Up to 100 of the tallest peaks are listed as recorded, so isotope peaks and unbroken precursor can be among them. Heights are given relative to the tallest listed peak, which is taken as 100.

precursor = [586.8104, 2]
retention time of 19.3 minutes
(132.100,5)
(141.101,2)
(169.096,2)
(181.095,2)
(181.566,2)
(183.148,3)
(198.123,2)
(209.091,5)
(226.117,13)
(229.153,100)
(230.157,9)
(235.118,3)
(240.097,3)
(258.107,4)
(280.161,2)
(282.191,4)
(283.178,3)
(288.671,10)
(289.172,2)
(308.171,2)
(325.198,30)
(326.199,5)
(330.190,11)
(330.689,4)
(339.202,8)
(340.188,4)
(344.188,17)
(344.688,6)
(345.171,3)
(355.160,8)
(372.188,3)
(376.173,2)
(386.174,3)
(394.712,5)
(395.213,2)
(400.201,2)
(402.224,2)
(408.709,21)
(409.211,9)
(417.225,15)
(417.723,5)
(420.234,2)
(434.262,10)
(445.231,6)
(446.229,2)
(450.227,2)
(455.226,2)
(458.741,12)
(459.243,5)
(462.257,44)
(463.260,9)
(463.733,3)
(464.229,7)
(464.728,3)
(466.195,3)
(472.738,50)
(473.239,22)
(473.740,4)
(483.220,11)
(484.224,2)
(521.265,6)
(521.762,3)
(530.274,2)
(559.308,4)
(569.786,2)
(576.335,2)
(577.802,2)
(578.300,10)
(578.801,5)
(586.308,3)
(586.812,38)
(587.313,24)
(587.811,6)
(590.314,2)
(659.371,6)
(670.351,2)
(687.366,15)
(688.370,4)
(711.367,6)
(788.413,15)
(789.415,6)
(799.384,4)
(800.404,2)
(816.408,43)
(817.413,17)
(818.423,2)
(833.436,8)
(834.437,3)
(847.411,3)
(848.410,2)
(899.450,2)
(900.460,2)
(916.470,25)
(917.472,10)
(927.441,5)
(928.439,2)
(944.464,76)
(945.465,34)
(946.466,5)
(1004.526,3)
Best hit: PARHPQEQPL, probability 99%
Mods: none
Elemental formula: C51H81N17O15
Precursor error: -3.0 ppm
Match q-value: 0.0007
Source protein: Proline-rich protein 4 (PRR4, Q16378)
Protein positions: 124-133
Taxon: Homo sapiens
Precursor neutral mass: 1171.606 Da
Order not fixed by the main ion series: P1-A2
Ions assigned: 132.100 y1, 229.153 y2, 711.367 y6, 1004.526 y8, 169.096 b2, 325.198 b3, 462.257 b4, 559.308 b5, 280.161 b5++, 687.366 b6, 344.188 b6++, 816.408 b7, 408.709 b7++, 944.464 b8, 472.738 b8++, 521.265 b9++, 339.202 y3-H2O, 340.188 y3-NH3, 308.171 b3-NH3, 445.231 b4-NH3, 799.384 b7-NH3, 400.201 b7-NH3++, 927.441 b8-NH3, 463.733 b8-H2O++, 464.229 b8-NH3++, 141.101 a2, 434.262 a4, 659.371 a6, 788.413 a7, 916.470 a8, 577.802 p-H2O++, 578.300 p-NH3++, 586.812 p++, 198.123 int. PQ-CO, 226.117 int. PQ, 235.118 int. HP, 240.097 int. QE-H2O, 258.107 int. QE, 355.160 int. PQE, 483.220 int. PQEQ, 230.157 y2 isotope, 326.199 b3 isotope, 344.688 b6++ isotope, 409.211 b7++ isotope, 463.260 b4 isotope, 464.728 b8-NH3++ isotope, 473.239 b8++ isotope, 473.740 b8++ 2nd isotope, 484.224 int. PQEQ isotope, 521.762 b9++ isotope, 578.801 p-NH3++ isotope, 587.313 p++ isotope, 587.811 p++ 2nd isotope, 688.370 b6 isotope, 789.415 a7 isotope, 817.413 b7 isotope, 818.423 b7 2nd isotope, 917.472 a8 isotope, 928.439 b8-NH3 isotope, 945.465 b8 isotope, 946.466 b8 2nd isotope

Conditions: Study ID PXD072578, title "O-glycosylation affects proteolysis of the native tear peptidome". The sample originates from Homo sapiens. Experimental condition: material: tear fluid; extract: endogenous peptides (10 kDa filtrate). These peptides were analyzed without prior protease digestion. Setup: Orbitrap Eclipse, HCD.